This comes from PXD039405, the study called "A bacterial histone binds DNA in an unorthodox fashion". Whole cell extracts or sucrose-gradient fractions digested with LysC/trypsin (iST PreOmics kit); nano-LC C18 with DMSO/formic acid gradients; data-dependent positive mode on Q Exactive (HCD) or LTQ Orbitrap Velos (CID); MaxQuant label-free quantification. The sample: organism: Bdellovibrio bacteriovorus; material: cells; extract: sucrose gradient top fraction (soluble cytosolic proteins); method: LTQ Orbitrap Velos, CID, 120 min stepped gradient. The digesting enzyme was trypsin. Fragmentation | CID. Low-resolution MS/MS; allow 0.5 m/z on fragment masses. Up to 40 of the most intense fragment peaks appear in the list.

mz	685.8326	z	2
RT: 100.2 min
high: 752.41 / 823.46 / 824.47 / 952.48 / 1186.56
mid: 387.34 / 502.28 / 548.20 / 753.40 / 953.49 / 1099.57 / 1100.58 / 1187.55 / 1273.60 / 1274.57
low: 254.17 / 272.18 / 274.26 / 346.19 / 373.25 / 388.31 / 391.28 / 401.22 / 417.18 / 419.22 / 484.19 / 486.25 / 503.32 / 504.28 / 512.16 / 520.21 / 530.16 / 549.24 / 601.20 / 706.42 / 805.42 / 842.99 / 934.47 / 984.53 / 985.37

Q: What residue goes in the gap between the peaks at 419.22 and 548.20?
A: Delta = 128.98; match: glutamate (E) (residue mass 129.04).

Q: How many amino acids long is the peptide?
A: The peptide has 12 residues.

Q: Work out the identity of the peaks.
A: 254.17: b3-H2O; 272.18: b3; 274.26: y2; 387.34: y3; 388.31: y3 isotope; 391.28: a4; 401.22: b4-H2O; 419.22: b4; 502.28: y4; 503.32: y4 isotope; 520.21: a5; 530.16: b5-H2O; 548.20: b5; 549.24: b5 isotope; 601.20: b6-H2O; 706.42: b7; 752.41: y6; 753.40: y6 isotope; 805.42: y7-H2O; 823.46: y7; 824.47: y7 isotope; 934.47: y8-H2O; 952.48: y8; 953.49: y8 isotope; 984.53: b9; 985.37: b9 isotope; 1099.57: y9; 1100.58: y9 isotope; 1186.56: y10; 1187.55: y10 isotope; 1273.60: y11; 1274.57: y11 isotope

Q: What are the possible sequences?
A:
* PSSFEASYDLVR - 99%

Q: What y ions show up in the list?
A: y2, y3, y4, y6, y7, y8, y9, y10 and y11.

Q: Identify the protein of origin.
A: UDP-N-acetylglucosamine 1-carboxyvinyltransferase (murA, Q6MRK7, Bdellovibrio bacteriovorus), residues 75 to 86.

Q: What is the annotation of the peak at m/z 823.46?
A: It is y7 at m/z 823.46: the last 7 residues (ASYDLVR), charge 1+.